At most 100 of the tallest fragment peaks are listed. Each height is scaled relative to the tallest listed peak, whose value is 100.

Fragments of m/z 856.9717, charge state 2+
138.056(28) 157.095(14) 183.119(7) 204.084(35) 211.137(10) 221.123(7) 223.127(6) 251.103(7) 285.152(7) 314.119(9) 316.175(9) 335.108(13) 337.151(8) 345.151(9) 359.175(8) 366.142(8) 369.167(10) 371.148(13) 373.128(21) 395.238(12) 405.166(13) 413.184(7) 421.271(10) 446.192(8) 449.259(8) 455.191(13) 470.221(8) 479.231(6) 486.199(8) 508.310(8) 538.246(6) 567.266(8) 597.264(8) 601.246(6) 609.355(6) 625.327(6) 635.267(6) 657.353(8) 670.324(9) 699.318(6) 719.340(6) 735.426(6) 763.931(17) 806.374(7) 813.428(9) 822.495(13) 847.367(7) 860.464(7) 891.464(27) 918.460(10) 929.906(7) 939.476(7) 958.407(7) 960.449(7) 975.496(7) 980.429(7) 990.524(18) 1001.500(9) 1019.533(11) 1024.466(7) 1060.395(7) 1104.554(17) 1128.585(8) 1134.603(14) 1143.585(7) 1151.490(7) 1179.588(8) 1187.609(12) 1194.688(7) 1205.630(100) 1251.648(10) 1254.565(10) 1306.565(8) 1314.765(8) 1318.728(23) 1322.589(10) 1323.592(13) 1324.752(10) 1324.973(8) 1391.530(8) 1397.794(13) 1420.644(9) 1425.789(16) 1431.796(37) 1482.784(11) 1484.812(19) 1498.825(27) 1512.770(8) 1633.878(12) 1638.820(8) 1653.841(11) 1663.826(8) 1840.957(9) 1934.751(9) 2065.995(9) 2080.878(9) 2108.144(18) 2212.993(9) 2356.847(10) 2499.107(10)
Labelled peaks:
157.095 a2
395.238 b4
508.310 b5
609.355 b6
625.327 b12-H2O++
763.931 b15++
813.428 y16++
822.495 b8
891.464 y9
990.524 y10
1104.554 y11
1187.609 y12-H2O
1205.630 y12
1318.728 y13
1397.794 a14
1425.789 b14
1431.796 y14
Best hit: SPPLITNVTTRSSATPA
Probability: 0.99
PTMs: none
Molecular formula: C73H125N21O26
Calculated monoisotopic mass: 1711.9105 Da
Error: +10.7 ppm
Bonds covered: 9 of 16
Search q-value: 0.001
Protein: POU domain class 2-associating factor 1 (POU2AF1, Q16633)
Species: Homo sapiens

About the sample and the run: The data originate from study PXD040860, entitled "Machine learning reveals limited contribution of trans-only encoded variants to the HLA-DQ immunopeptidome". Taxonomy: Homo sapiens. Sample conditions: run type: fraction series; strain: IHW09013; material: HLA-homozygous B lymphoblastoid cells; medium: RPMI with 15% fetal bovine serum and sodium pyruvate; extract: HLA-DQ-bound peptides (SPVL3 antibody affinity eluate); fraction: RP-HPLC fraction 19. The samples were not digested with a protease. Run on TripleTOF 5600.